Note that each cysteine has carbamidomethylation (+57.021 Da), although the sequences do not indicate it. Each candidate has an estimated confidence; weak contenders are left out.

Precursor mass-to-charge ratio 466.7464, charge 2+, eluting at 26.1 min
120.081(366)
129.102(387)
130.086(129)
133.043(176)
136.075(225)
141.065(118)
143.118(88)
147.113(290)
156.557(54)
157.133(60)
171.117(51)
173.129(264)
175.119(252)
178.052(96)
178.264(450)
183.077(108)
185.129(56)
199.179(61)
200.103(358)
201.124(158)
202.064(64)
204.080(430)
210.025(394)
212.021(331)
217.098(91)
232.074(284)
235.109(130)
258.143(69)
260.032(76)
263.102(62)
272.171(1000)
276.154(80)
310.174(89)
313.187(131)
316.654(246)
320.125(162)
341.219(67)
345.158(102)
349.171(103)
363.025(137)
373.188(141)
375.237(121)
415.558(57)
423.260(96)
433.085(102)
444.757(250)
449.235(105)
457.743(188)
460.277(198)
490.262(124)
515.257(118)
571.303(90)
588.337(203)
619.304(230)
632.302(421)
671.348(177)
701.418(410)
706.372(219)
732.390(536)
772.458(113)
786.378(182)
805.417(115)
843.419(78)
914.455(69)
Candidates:
1) CAIQALEK (99%)
Elemental formula: C39H69N11O13S
Bonds covered: 6 of 7
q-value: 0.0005
Taxon: Mus musculus
Ions assigned: 204.080: a(2)+, 701.418: y(6)+, 129.102: y(1)-H2O+, 147.113: y(1)+, 232.074: b(2)+, 588.337: y(5)+, 460.277: y(4)+, 457.743: precursor-H2O++, 786.378: b(7)+, 133.043: a(1)+, 313.187: int(AIQ), 130.086: y(1)-NH3+, 772.458: y(7)+, 345.158: b(3)+, 571.303: y(5)-NH3+, 276.154: y(2)+, 258.143: y(2)-H2O+

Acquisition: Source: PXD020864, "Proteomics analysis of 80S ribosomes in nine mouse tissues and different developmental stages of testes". Organism(s): Mus musculus. The sample: material: testis; time: adult; extract: 80S ribosome (monosome) proteins. Peptides were produced with trypsin as the protease. Instrument: Orbitrap Fusion Lumos (fragmentation by HCD).